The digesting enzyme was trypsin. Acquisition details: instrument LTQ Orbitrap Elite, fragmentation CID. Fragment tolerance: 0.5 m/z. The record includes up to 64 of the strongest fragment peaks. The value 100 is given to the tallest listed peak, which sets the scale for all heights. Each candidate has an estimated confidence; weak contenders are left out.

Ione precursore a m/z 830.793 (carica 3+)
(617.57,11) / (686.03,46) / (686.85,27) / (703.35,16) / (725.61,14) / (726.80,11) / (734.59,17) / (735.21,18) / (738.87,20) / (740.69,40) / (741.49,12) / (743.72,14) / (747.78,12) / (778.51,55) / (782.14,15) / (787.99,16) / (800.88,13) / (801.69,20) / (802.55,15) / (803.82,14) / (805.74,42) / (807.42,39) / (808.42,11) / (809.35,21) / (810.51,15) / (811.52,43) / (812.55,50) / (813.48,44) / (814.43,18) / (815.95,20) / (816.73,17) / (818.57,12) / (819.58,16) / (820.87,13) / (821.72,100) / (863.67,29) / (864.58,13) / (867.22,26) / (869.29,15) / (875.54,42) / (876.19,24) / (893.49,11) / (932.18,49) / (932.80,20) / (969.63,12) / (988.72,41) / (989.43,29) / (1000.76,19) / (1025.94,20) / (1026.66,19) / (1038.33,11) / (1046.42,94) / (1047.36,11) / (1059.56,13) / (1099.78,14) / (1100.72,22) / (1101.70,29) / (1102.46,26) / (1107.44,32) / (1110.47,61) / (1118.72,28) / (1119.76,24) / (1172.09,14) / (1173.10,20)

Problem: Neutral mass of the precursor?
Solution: Subtract 1.00728 from the m/z and multiply the result by 3: 2489.357 Da.

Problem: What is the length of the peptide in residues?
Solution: Number of residues: 21.

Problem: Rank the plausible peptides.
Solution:
* ASIQDLIQEQVHKHPIVLYMK (almost certain, 99%)

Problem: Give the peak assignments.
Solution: y17++ = 1046.42; y18++ = 1110.47; y15++ = 932.18; y13++ = 811.52; y14++ = 875.54; y16++ = 988.72; y18+++ = 740.69; y20+++ = 807.42; b19++ = 1107.44; y8+ = 1000.76

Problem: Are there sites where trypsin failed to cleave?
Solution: 1 (after K13).